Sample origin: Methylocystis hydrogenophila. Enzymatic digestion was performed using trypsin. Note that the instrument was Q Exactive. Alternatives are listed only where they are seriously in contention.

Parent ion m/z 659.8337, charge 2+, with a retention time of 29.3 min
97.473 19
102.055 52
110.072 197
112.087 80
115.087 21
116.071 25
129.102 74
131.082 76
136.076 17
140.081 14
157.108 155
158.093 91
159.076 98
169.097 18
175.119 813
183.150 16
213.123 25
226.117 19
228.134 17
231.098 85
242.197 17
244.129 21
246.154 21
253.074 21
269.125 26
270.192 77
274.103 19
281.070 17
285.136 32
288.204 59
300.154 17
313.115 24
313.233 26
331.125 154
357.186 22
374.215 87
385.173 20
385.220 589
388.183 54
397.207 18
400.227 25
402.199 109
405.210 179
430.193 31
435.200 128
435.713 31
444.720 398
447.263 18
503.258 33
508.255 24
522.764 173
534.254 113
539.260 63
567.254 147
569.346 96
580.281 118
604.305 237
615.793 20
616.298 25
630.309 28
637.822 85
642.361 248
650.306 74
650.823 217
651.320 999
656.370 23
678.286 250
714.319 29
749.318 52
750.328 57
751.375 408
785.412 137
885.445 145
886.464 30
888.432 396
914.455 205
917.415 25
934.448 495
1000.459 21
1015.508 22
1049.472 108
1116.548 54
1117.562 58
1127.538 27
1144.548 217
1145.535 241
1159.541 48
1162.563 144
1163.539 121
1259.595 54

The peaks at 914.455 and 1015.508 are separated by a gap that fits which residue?
The gap amounts to 101.053; the matching residue is threonine (T) at residue mass 101.048.

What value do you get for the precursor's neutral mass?
That works out to 1317.653 Da: (m/z − 1.00728) × 2.

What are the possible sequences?
RLDAISEETER
Conf.: confident

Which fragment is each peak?
imm(E) = 102.055, imm(R-NH3) = 112.087, y1-H2O = 157.108, y1-NH3 = 158.093, y1 = 175.119, internal ET = 231.098, a2 = 242.197, b2 = 270.192, internal LDA = 300.154, b3 = 385.220, y3-NH3 = 388.183, y3 = 405.210, b9(2+) = 508.255, y4 = 534.254, b5 = 569.346, precursor-H2O(2+) = 650.823, precursor-NH3(2+) = 651.320, b6 = 656.370, y6 = 750.328, b7 = 785.412, a8 = 886.464, b8 = 914.455, y8-NH3 = 917.415, y8 = 934.448, b9 = 1015.508, y9 = 1049.472, a10 = 1116.548, b10-NH3 = 1127.538, b10 = 1144.548, y10-NH3 = 1145.535, y10 = 1162.563

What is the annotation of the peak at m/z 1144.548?
The annotation at m/z 1144.548 is b10, which stands for the first 10 residues (RLDAISEETE), charge 1+.

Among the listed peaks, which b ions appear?
b2, b3, b5, b6, b7, b8, b9 and b10.